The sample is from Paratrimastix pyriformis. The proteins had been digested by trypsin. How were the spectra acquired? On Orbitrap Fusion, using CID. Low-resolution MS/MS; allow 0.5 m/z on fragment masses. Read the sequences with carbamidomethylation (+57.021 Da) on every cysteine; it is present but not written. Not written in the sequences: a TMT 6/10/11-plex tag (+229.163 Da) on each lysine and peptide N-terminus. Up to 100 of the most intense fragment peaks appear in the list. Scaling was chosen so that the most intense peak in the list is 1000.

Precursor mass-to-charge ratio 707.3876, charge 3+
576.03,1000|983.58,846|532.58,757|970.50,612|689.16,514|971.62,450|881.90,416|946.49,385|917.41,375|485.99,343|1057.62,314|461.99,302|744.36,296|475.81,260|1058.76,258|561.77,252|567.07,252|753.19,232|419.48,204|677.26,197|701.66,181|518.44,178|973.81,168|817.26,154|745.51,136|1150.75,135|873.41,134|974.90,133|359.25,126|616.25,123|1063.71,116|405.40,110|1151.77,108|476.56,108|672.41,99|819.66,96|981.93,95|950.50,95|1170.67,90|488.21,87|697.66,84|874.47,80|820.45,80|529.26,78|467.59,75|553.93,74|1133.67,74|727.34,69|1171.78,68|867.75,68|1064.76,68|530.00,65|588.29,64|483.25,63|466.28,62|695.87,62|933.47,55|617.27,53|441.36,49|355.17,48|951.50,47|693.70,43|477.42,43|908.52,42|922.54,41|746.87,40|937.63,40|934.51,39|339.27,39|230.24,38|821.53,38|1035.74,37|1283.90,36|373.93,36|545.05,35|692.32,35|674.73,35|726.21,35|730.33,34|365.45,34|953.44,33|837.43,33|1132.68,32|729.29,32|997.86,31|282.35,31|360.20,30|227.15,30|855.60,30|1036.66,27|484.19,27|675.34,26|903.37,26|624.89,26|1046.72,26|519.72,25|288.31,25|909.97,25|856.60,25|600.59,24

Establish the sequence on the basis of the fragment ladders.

The neutral mass of the precursor (m/z 707.3876, 3+) is 2119.141 Da.

y ions: C-terminus first, starting mass water plus a proton (19.018):
y2 288.31: +269.29 = a gap that may be L/I + R (this step gives no order)
y3 359.25: +70.94 = A
y4 488.21: +128.96 = E
y5 616.25: +128.04 = Q
y6 744.36: +128.11 = Q
y7 873.41: +129.05 = E
y8 970.50: +97.09 = P
y9 1057.62: +87.12 = S
y10 1170.67: +113.05 = L/I
MH+ - last y ion: 949.48 = unidentified residues

b ladder from the N-terminus, baseline proton = 1.007:
b2 483.25: +482.24 = a gap that may be P + R, after taking off the terminal +229.16 (this step gives no order)
b4 677.26: +194.01 = a gap that may be G + H, or P + P (this step gives no order)
b5 837.43: +160.17 = C(+57.02)
b6 950.50: +113.07 = L/I
b7 1063.71: +113.21 = L/I
b8 1150.75: +87.04 = S

These singly charged ions give only part of the sequence: [482.24][194.01]CLLSPEQQEA[269.29]. I and L are not distinguished.

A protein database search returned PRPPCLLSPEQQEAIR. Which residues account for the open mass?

The gap of 482.24 is [TMT6plex]-PR, calculated 482.317.
The gap of 194.01 is PP, calculated 194.106.
The gap of 269.29 is IR, calculated 269.185.
Calculated mass 2119.141 Da; observed 2119.141 Da.

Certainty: very high
Peak annotations: 288.31 [y2] | 359.25 [y3] | 488.21 [y4] | 616.25 [y5] | 744.36 [y6] | 873.41 [y7] | 970.50 [y8] | 485.99 [y8²⁺] | 1057.62 [y9] | 529.26 [y9²⁺] | 1170.67 [y10] | 819.66 [y14²⁺] | 483.25 [b2] | 677.26 [b4] | 837.43 [b5] | 419.48 [b5²⁺] | 950.50 [b6] | 475.81 [b6²⁺] | 1063.71 [b7] | 532.58 [b7²⁺] | 1150.75 [b8] | 576.03 [b8²⁺] | 689.16 [b10²⁺] | 753.19 [b11²⁺] | 817.26 [b12²⁺] | 881.90 [b13²⁺] | 917.41 [b14²⁺] | 973.81 [b15²⁺] | 466.28 [b2-NH3] | 933.47 [b6-NH3] | 567.07 [b8-H2O²⁺] | 701.66 [precursor-H2O³⁺] | 360.20 [y3 iso1] | 484.19 [b2 iso1] | 617.27 [y5 iso1] | 745.51 [y6 iso1] | 874.47 [y7 iso1] | 934.51 [b6-NH3 iso1] | 951.50 [b6 iso1] | 971.62 [y8 iso1] | 1058.76 [y9 iso1] | 1064.76 [b7 iso1] | 1151.77 [b8 iso1] | 1171.78 [y10 iso1]